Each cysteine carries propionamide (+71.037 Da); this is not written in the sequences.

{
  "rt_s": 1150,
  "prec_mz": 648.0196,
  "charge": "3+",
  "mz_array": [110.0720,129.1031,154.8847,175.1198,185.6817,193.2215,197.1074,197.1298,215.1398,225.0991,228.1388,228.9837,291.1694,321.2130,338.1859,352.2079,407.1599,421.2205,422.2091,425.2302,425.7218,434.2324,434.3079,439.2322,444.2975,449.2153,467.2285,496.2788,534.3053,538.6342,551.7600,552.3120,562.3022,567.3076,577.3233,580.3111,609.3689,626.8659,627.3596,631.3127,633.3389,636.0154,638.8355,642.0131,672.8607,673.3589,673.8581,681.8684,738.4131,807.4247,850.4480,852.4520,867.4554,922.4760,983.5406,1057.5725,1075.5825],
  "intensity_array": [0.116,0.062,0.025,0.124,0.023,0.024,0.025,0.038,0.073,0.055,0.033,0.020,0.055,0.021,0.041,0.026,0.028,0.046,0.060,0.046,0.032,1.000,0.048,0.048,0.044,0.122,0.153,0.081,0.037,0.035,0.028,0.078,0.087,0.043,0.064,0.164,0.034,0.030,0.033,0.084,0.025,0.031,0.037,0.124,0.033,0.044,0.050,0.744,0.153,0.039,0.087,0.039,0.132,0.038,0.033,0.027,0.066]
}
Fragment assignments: 110.07 = imm. H; 175.12 = y1; 197.13 = int(PV); 215.14 = a2; 225.10 = int(SH); 338.19 = int(LSH); 425.23 = y8-H2O++; 425.72 = y8-NH3++; 434.23 = y8++; 439.23 = a4; 449.22 = b4-H2O; 467.23 = b4; 496.28 = int(PVIAD); 552.31 = a5; 562.30 = b5-H2O; 567.31 = y16+++; 580.31 = b5; 633.34 = y12++; 642.01 = prec-H2O+++; 672.86 = y13-H2O++; 673.36 = y13-NH3++; 673.86 = y13-NH3++ 13C; 681.87 = y13++; 738.41 = y14++; 850.45 = y16++; 867.46 = y8; 1057.57 = b10-H2O; 1075.58 = b10
Peptide matches:
- ELSHLPVIADPSHGTGRR - 0.90
PTMs: none; Mass error: +9.7 ppm; Matched intensity: 77%; Cleavages seen: 6 of 17; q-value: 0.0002; Precursor neutral mass: 1941.037 Da

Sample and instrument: The sample was taken from Desulfofundulus sp. TPOSR. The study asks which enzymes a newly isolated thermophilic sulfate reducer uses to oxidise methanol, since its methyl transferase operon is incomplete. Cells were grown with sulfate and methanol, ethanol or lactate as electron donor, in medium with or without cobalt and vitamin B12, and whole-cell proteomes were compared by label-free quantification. Cell pellets sonicated in Tris-HCl, reduced (DTT), denatured (urea), alkylated (acrylamide), protein aggregation capture on magnetic beads, trypsin digestion, C8 cleanup; nanoLC C18 50 min gradient, Orbitrap Exploris 480 MS/MS, label-free quantification. Recorded for this sample: strain: TPOSR (DSM 110707); genome: GCF_011393055.1; material: cells; treatment: lactate (20 mM) as electron donor; time: mid-exponential phase. The peptides come from proteins digested with trypsin. Fragmentation: HCD; instrument: Orbitrap Exploris 480.